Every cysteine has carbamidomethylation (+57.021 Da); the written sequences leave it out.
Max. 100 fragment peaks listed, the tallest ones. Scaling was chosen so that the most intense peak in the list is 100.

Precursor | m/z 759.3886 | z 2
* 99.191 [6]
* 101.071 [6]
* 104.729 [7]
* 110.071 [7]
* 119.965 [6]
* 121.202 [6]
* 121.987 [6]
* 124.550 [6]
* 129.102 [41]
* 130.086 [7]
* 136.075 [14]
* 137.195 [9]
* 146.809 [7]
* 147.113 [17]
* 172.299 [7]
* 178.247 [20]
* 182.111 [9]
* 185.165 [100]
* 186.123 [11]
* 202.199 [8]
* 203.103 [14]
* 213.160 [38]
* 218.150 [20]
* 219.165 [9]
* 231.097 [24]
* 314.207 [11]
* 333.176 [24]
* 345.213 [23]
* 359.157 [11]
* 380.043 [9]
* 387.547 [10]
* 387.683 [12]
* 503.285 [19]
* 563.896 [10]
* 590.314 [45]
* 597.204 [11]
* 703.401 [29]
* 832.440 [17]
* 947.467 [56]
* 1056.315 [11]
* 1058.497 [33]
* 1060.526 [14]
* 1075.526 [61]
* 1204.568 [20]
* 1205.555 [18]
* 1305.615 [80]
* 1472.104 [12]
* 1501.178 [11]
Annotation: {"y1": 147.11, "y2": 218.15, "y3": 333.18, "y5": 503.29, "y6": 590.31, "y7": 703.40, "y8": 832.44, "y9": 947.47, "y10": 1075.53, "y11": 1204.57, "y12": 1305.62, "b2": 213.16, "b3": 314.21, "y1-H2O": 129.10, "y1-NH3": 130.09, "y10-NH3": 1058.50, "a2": 185.17, "internal TE-CO": 203.10, "internal TE": 231.10, "internal TEQ": 359.16, "immonium Q": 101.07}
Top candidate: VITEQDELSAVDAK (confident)
Mods: none; Chemical formula: C64H108N16O26; Mass error: +0.4 ppm; Share of listed intensity explained: 71%; Source protein: Succinate--CoA ligase [ADP-forming] subunit beta (sucC, A0A1P8JJ18); Protein positions: 195-208; Taxon: Prevotella intermedia; Observed mass: 1516.763 Da; Peptide ends: one end was not made by the enzyme

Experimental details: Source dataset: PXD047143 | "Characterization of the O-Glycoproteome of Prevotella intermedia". Source species: Prevotella intermedia ATCC 25611 = DSM 20706. Conditions of this sample: strain: ATCC 25611. The protease used was trypsin. Recorded on Orbitrap Fusion Lumos.